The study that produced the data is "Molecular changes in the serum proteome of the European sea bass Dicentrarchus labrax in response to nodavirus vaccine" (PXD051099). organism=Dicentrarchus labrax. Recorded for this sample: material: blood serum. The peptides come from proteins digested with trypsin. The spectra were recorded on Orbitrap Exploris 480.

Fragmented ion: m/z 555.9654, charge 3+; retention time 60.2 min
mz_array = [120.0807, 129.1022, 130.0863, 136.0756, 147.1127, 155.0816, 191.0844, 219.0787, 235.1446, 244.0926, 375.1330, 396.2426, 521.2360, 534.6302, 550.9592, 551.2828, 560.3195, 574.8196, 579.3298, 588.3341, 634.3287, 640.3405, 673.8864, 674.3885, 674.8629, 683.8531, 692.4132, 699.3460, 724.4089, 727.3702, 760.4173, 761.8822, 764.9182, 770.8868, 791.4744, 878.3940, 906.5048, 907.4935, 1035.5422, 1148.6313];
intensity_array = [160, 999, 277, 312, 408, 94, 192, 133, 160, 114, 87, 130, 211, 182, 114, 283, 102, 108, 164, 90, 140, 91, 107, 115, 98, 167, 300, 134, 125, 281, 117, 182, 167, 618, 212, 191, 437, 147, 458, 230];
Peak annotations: 120.0807 (imm F), 129.1022 (y1-18), 130.0863 (y1-17), 147.1127 (y1), 155.0816 (b2-64), 191.0844 (a2), 219.0787 (b2), 534.6302 (precursor-64(3+)), 560.3195 (y9(2+)), 673.8864 (y11(2+)), 674.3885 (y11(2+)+i), 724.4089 (y12(2+))
Top hit: M[Oxidation]ATNLFIRVPSC[Carbamidomethyl]LK
Certainty: 0.90
Molecular formula: C73H124N20O20S2 | Monoisotopic mass: 1664.8742 Da | Mass error: +0.1 ppm | Intensity explained: 34% | Measured neutral mass: 1664.874 Da | Residues whose order the peaks leave open: M1-A2, N4-L5, F6-L13
Likely interfering peptide: KSSSMLEDVLRFEK/3 at m/z 556.96, with 521.2360 (b5), 692.4132 (y5), 791.4744 (y6), 878.3940 (b8), 906.5048 (y7), 1035.5422 (y8), 1148.6313 (y9)